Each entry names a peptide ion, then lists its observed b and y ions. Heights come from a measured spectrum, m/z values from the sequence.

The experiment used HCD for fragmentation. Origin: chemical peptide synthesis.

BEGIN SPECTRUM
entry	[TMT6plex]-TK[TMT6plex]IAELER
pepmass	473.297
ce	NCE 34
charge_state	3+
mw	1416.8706
mz         height     Ion
175.119    69         y1
304.162    2          y2
331.218    3          b1
344.742    12         b2^2+
401.284    14         b3^2+
417.246    19         y3
436.802    19         b4^2+
501.323    100        b5^2+
544.337    11         y7^2+
546.288    3          y4
557.865    51         b6^2+
617.325    9          y5
622.387    88         b7^2+
730.409    5          y6
END SPECTRUM

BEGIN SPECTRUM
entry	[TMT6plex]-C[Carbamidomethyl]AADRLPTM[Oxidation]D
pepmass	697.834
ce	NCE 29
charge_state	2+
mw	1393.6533
mz         height     Ion
281.080    14         y2
390.201    30         b1
402.205    17         b5^2+
458.747    31         b6^2+
461.238    12         b2
479.181    43         y4
507.274    8          b7^2+
532.275    8          b3
557.797    13         b8^2+
592.265    4          y5
631.315    100        b9^2+
647.302    76         b4
748.366    53         y6
803.403    9          b5
863.393    4          y7
916.487    13         b6
934.430    9          y8
1005.467   16         y9
END SPECTRUM

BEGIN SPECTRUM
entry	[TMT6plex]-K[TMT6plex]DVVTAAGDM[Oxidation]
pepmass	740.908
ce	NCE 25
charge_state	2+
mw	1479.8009
mz         height     Ion
166.053    11         y1
281.080    12         y2
338.102    14         y3
409.139    16         y4
480.176    9          y5
501.323    10         b5^2+
536.842    22         b6^2+
572.361    51         b7^2+
581.224    8          y6
587.428    3          b1
600.871    19         b8^2+
658.385    100        b9^2+
702.455    12         b2
779.360    5          y8
801.523    4          b3
900.592    12         b4
1001.640   6          b5
1072.677   12         b6
1143.714   13         b7
1200.735   5          b8
1315.762   4          b9
END SPECTRUM

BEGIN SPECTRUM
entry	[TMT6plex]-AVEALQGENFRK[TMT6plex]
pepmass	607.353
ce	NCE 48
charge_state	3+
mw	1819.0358
mz         height     Ion
301.207    67         b1
376.276    48         y1
397.248    5          y4^2+
400.276    40         b2
490.280    2          y6^2+
529.318    100        b3
532.377    3          y2
554.309    2          y7^2+
600.355    81         b4
646.370    2          y9^2+
679.445    2          y3
710.891    3          y10^2+
713.440    21         b5
793.488    3          y4
841.498    5          b6
898.520    2          b7
979.552    6          y6
1107.611   3          y7
1220.695   2          y8
1291.732   3          y9
END SPECTRUM

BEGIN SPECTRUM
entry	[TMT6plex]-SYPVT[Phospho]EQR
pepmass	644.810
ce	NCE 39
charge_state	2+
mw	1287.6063
mz         height     Ion
175.119    59         y1
303.178    100        y2
317.202    50         b1
432.220    12         y3
480.266    84         b2
577.318    8          b3
676.387    22         b4
857.401    3          b5
END SPECTRUM